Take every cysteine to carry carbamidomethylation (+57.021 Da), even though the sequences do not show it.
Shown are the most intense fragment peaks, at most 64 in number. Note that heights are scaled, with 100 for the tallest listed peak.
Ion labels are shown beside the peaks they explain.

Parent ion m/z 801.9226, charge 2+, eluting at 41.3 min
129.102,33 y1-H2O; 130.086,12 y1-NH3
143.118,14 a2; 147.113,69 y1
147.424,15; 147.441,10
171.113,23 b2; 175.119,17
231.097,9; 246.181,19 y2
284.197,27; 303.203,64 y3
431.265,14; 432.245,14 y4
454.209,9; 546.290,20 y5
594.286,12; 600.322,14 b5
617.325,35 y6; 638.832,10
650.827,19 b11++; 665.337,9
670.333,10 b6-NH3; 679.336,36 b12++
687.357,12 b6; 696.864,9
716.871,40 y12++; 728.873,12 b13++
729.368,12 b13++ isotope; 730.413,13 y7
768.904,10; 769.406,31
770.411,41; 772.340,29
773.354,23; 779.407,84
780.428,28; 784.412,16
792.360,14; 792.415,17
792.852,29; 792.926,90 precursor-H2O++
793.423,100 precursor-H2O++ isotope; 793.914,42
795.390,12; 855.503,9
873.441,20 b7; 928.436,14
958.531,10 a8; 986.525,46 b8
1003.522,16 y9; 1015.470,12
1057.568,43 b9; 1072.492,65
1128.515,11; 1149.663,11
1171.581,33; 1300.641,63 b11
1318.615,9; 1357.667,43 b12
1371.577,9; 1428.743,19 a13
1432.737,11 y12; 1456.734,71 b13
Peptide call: AVSWRSWLANEGVK - 99%
Modified residues: none | Precursor error: -0.5 ppm | Matched intensity: 59% | Precursor neutral mass: 1601.831 Da | Order not fixed by the main ion series: A1-V2, S3-R5

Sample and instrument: Recorded for this sample: run type: standard. For these spectra the fragmentation method was HCD. Origin: chemical peptide synthesis.